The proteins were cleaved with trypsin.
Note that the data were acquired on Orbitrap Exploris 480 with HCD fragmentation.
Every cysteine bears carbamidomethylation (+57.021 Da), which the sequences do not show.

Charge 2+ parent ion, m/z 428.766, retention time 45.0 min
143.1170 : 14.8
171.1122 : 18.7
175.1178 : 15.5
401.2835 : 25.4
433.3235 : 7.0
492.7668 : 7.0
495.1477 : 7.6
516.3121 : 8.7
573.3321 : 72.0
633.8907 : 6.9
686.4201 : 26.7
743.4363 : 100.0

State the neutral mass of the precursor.
That works out to 855.517 Da: (m/z − 1.00728) × 2.

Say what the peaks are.
175.1178 [y1+ +R], 401.2835 [y3+ +LL], 516.3121 [y4+ +D], 573.3321 [y5+ +G], 686.4201 [y6+ +L], 743.4363 [y7+ +G], 171.1122 [b2+ +LG], 143.1170 [a2+]

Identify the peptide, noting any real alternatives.
LGLGDLLR 0.99

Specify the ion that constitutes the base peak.
The ion at m/z 743.4363 is y7+, corresponding to the last 7 residues (GLGDLLR), charge 1+.

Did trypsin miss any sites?
No missed cleavages.

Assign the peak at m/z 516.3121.
You are looking at y4+ at m/z 516.3121, which corresponds to the last 4 residues (DLLR), charge 1+.